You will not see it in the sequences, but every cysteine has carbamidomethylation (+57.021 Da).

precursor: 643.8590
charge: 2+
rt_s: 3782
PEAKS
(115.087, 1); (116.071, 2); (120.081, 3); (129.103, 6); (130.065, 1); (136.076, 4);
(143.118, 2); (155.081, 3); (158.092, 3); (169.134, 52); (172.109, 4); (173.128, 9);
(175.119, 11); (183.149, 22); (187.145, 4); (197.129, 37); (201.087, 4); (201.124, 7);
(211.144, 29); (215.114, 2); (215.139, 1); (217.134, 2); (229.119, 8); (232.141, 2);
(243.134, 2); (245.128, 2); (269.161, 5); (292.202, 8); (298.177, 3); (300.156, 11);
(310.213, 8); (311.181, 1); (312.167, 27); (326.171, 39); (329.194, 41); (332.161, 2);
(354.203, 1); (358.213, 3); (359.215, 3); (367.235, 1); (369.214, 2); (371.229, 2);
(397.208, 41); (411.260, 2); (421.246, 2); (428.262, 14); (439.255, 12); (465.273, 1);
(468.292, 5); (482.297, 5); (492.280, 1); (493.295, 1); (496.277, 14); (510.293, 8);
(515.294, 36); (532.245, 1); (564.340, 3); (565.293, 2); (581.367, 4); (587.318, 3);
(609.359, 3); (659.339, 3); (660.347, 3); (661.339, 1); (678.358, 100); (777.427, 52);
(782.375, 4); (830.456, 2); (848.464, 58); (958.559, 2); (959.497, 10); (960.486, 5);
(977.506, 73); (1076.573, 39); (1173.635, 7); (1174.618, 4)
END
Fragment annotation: y6 at 678.36; y9 at 977.51; y8 at 848.46; y7 at 777.43; internal-PV-CO at 169.13; y3 at 329.19; internal-PVEA at 397.21; internal-PVE at 326.17; y10 at 1076.57; internal-PV at 197.13; y5 at 515.29; b2 at 211.14; y3-NH3 at 312.17; a2 at 183.15; y4 at 428.26; internal-PVEAV at 496.28; b4 at 439.26; y1 at 175.12; internal-VEA at 300.16; y9-H2O at 959.50; internal-VE at 229.12; b3-H2O at 292.20; b3 at 310.21; b5 at 510.29; internal-VE-CO at 201.12; y11 at 1173.64; a5 at 482.30; y9-NH3 at 960.49; Imm-Y at 136.08; a6 at 581.37; internal-EA at 201.09; b6 at 609.36; y6-H2O at 660.35; y1-NH3 at 158.09; y11^2 at 587.32; internal-PVEAVY at 659.34; internal-PG at 155.08; y2 at 232.14; a4 at 411.26; b4-H2O at 421.25; y2-NH3 at 215.11; y8-H2O at 830.46; b5-H2O at 492.28; y3-H2O at 311.18
Top candidate: LPVEAVYSVPGR (99%)
Modified residues: none | Molecular formula: C59H95N15O17 | Monoisotopic mass: 1285.7030 Da | Mass error: +0.3 ppm | Share of listed intensity explained: 91% | Bonds covered: 11 of 11 | Organism: Homo sapiens | Measured neutral mass: 1285.703 Da

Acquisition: Taxon: Homo sapiens. Fragmentation was done with HCD.